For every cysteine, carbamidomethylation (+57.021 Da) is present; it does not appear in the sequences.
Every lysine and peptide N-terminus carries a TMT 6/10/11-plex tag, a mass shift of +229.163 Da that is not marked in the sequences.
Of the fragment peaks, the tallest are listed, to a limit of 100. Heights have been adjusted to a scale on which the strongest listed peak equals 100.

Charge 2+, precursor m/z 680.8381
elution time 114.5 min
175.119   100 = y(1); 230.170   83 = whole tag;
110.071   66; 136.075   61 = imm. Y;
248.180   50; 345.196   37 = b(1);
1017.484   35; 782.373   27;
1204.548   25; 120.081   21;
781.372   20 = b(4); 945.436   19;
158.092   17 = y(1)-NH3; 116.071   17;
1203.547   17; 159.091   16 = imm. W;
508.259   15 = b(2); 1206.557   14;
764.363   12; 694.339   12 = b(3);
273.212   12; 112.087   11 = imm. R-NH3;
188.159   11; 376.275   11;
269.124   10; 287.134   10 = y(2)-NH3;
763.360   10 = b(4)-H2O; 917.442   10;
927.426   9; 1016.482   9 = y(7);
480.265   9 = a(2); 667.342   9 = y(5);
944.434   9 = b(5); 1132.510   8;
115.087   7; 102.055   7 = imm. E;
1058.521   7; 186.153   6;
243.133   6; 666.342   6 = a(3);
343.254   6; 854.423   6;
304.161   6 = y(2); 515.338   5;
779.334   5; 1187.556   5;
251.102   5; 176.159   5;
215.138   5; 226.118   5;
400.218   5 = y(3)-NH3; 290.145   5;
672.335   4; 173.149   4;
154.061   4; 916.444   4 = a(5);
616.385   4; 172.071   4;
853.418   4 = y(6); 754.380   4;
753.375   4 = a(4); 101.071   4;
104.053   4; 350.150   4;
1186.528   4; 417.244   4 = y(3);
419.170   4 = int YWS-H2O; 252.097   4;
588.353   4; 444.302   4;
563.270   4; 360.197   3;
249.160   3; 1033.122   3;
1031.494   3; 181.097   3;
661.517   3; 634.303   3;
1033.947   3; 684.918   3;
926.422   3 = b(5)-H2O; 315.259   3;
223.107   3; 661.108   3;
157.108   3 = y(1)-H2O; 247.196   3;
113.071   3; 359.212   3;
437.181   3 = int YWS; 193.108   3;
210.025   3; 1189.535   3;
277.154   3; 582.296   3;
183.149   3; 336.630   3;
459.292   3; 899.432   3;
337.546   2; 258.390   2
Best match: DYWSYLER, confident
Molecular formula: C61[13C]4H90N13[15N]O18
Precursor error: -3.3 ppm
Matched intensity: 45%
Bonds covered: 7 of 7
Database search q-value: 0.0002
From protein: WD repeat-containing protein 91 (Wdr91, Q7TMQ7)
Position in protein: 63-70

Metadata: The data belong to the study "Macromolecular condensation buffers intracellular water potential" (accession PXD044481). In terms of species, the sample is from Mus musculus. The sample: material: primary lung fibroblasts; tmt channels: control, hypoosmotic, hyperosmotic, low temperature, high temperature (duplicates) mixed in one run. Digest: trypsin. Instrument: Q Exactive; fragmentation: HCD.